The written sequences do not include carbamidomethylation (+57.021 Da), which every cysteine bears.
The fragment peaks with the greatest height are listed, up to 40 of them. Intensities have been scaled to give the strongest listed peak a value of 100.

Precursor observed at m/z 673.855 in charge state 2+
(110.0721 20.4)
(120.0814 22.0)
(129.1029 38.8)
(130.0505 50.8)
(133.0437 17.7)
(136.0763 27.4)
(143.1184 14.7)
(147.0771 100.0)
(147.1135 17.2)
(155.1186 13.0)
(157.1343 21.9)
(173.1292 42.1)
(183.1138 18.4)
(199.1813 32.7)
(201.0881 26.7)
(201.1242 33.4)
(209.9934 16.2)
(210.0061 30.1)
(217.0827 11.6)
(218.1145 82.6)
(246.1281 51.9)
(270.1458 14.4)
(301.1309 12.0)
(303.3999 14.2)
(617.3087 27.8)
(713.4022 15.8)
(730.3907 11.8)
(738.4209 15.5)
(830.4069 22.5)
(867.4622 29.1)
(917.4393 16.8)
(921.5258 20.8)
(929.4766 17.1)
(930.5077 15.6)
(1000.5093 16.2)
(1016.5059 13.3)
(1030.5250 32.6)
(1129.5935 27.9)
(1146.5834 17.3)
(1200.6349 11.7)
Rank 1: LSSESLLHYVAQ (prob. 99%)
Intensity explained: 55%
Bond coverage: 6 of 11
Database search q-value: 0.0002
Peptide ends: one end was not made by the enzyme
Fragment matches:
| m/z | ion |
|---|---|
| 147.0771 | y1 +Q |
| 218.1145 | y2 +A |
| 930.5077 | y8 |
| 1146.5834 | y10 +SE |
| 201.1242 | b2 +LS |
| 867.4622 | b8 |
| 1030.5250 | b9 +Y |
| 1129.5935 | b10 +V |
| 1200.6349 | b11 +A |
| 130.0505 | y1-NH3 |
| 201.0881 | y2-NH3 |
| 183.1138 | b2-H2O |
| 270.1458 | b3-H2O |
| 173.1292 | a2 |
| 217.0827 | SE internal |
| 301.1309 | HY internal |
| 110.0721 | Imm-H |
| 136.0763 | Imm-Y |

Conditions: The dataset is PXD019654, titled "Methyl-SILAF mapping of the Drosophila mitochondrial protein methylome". Sample species: Drosophila melanogaster. enzyme=trypsin. Fragmentation type: HCD.